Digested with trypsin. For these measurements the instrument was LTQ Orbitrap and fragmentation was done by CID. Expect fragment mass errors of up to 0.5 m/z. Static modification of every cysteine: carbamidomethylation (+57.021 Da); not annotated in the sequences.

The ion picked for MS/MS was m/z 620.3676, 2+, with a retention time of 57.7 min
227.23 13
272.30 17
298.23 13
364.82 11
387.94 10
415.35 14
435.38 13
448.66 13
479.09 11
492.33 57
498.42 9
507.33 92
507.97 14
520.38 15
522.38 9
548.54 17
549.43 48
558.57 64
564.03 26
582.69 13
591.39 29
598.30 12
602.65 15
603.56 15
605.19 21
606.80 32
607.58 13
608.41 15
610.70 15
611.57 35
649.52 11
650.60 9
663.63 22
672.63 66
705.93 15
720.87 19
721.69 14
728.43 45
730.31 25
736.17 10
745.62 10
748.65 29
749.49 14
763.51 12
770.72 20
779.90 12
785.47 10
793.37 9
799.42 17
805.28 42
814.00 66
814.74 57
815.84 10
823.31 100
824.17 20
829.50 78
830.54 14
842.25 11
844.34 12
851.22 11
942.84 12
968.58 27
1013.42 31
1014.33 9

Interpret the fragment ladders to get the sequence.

Precursor (2+) at m/z 620.3676: neutral mass 1238.721 Da.

y series from the C-terminal end, starting value H2O + H+ (19.018):
y2 272.30: +253.28 = a gap consistent with P + R
y3 435.38: +163.08 = Y
y4 492.33: +56.95 = G
y5 591.39: +99.06 = V
y6 728.43: +137.04 = H
y7 829.50: +101.07 = T
y9 1013.42: +183.92 = a gap consistent with A + L/I, or P + S
Taking the last y ion from MH+ leaves 226.31 = a gap consistent with E + P, or L/I + L/I

b ladder as read from the N-terminus, with a proton (1.007) as the base:
b2 227.23: +226.22 = a gap consistent with E + P, or L/I + L/I
b3 298.23: +71.00 = A
b? 649.52: +351.29 = a gap of unknown composition
b? 748.65: +99.13 = V
b? 968.58: +219.93 = a gap consistent with G + Y
From the last b ion up to MH+ less water: 253.14 = a gap consistent with P + R

The complement of y 829.50 lies 113.01 from b 298.23: L/I

Reading, N- to C-terminus: <226.22>ALTHVGY<253.28> (unresolved stretches are given as masses). Mass does not tell L from I, so L stands for either.

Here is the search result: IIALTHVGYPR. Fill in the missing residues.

The gap of 226.22 is II, calculated 226.168.
The gap of 253.28 is PR, calculated 253.154.
Peptide mass: 1238.714 Da (calculated).

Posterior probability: 0.99
Fragment ions: b2 227.23; y2 272.30; b3 298.23; y6(2+) 364.82; y7(2+) 415.35; y3 435.38; y4 492.33; y9(2+) 507.33; y10(2+) 564.03; y5 591.39; precursor-H2O(2+) 611.57; b6 649.52; y6 728.43; b7 748.65; b7 13C 749.49; y7 829.50; y7 13C 830.54; b9 968.58; y9 1013.42; y9 13C 1014.33